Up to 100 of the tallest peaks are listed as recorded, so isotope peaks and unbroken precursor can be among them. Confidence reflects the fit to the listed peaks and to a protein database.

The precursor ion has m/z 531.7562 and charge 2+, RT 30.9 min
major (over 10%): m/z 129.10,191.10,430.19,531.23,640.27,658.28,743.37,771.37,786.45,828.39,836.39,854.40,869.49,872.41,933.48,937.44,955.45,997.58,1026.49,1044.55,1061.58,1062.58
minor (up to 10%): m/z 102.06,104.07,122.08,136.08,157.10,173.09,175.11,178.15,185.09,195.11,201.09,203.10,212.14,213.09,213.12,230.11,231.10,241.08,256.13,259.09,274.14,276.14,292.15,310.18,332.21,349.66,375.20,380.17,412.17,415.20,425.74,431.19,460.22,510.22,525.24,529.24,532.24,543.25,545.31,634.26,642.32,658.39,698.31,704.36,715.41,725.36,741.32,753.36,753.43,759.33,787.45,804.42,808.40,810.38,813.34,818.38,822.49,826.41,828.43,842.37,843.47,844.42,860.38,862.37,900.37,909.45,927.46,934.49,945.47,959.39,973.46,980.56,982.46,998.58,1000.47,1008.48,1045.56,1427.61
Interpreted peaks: y_2 191.10 | y_3 292.15 | y_7 804.42 | b_2 259.09 | b_3 415.20 | b_4 543.25 | b_5 658.28 | b_6 771.37 | b_7 872.41 | b_8 973.46 | y_2-18 173.09 | y_3-18 274.14 | b_2-18 241.08 | b_4-18 525.24 | b_5-18 640.27 | b_6-18 753.36 | b_7-18 854.40 | b_8-18 955.45 | a_1 102.06 | a_2 231.10 | a_6 743.37 | a_7 844.42 | a_8 945.47 | internal ERQD 529.24
Possible identities:
  EERQDLTTA, probability 0.99
Mods: none
Molecular formula: C42H71N13O19
Monoisotopic mass: 1061.4989 Da
Error: -1.0 ppm
Intensity explained: 39%
Bonds covered: 7 of 8
Protein: Rho guanine nucleotide exchange factor 2 (ARHGEF2, Q92974)
Protein positions: 410-418
Organism: Homo sapiens
Precursor neutral mass: 1061.498 Da
Order not fixed by the main ion series: none

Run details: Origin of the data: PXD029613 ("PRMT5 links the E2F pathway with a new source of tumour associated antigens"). Species: Homo sapiens. Conditions of this sample: strain: HCT116; material: colon cancer cells. The peptides were analyzed without enzymatic digestion. Acquired on Orbitrap Fusion Lumos.